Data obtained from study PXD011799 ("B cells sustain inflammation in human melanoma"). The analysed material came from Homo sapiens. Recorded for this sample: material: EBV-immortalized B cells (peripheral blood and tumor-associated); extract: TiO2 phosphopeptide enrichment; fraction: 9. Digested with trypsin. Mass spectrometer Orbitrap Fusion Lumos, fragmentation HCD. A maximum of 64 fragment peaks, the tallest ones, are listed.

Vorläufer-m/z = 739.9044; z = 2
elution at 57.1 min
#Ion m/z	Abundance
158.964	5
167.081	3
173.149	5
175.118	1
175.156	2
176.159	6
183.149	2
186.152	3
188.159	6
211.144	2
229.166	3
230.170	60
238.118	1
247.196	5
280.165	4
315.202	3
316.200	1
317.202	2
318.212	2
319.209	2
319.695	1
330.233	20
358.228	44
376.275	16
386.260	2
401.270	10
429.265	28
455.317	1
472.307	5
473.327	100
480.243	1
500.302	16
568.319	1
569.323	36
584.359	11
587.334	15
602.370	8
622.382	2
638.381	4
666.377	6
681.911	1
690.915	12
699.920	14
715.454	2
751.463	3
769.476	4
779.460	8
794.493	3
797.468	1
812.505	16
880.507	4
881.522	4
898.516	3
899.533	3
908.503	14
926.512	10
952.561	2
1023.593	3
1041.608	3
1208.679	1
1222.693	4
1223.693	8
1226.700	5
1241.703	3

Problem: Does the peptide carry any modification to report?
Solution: Yes, the peptide bears a TMT 6/10/11-plex tag on the N-terminus, phosphorylation on S4 and a TMT 6/10/11-plex tag on K9.

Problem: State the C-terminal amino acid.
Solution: Lysine [K].

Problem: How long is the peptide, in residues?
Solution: Number of residues: 9.

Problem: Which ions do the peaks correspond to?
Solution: [(473.327, "y2"), (230.170, "tag ion"), (358.228, "b1"), (569.323, "b4-H3PO4"), (429.265, "b2"), (330.233, "a1"), (812.505, "y5"), (500.302, "b3"), (376.275, "y1"), (908.503, "b7-H3PO4"), (690.915, "parent-H3PO4++"), (584.359, "y3-H2O"), (401.270, "a2"), (779.460, "b6-H3PO4"), (602.370, "y3"), (666.377, "b5-H3PO4"), (472.307, "a3"), (881.522, "y6-H3PO4"), (1023.593, "y8-H3PO4"), (794.493, "y5-H2O"), (183.149, "internal-PL-CO"), (952.561, "y7-H3PO4"), (211.144, "internal-PL"), (715.454, "y4"), (455.317, "y2-H2O")]

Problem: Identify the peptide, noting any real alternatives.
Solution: [TMT6plex]-QAAS[Phospho]PLEPK[TMT6plex] [0.99]

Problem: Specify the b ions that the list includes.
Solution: b1, b2 and b3.

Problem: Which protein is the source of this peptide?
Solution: Nuclear mitotic apparatus protein 1 (NUMA1, Q14980), residues 268 to 276.

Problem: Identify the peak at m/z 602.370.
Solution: The peak at m/z 602.370 is y3: the last 3 residues (EPK), charge 1+.

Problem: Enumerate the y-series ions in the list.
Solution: y1, y2, y3, y4 and y5.